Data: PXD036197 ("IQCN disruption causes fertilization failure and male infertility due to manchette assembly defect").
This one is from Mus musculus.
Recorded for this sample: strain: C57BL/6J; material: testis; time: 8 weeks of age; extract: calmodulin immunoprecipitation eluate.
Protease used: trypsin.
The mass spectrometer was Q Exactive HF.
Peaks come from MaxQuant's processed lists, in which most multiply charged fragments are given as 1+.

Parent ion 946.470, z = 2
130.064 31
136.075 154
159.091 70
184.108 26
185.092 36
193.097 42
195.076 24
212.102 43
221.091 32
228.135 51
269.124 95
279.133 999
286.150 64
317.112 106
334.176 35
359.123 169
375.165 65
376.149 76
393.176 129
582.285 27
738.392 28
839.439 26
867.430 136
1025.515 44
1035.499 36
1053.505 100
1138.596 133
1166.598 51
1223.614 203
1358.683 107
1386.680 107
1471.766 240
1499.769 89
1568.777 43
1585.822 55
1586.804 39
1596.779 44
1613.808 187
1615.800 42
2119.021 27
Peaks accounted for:
393.176: y3 +YPN
839.439: y7
1025.515: y8 +W
738.392: b7
867.430: b8 +E
1053.505: b9 +W
1166.598: b10 +I
1223.614: b11 +G
1386.680: b12 +Y
1499.769: b13 +I
212.102: y2-H2O
375.165: y3-H2O
376.149: y3-NH3
1035.499: b9-H2O
1138.596: a10
1358.683: a12
1471.766: a13
334.176: int IGY
136.075: imm Y
159.091: imm W
Sequences that fit:
1. QSHGKSLEWIGYIYPN - probable
Mods: none | Elemental formula: C88H126N22O25 | Intensity explained: 47% | Bonds covered: 7 of 15 | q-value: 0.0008 | Residues whose order the peaks leave open: Q1-L7, Y14-N16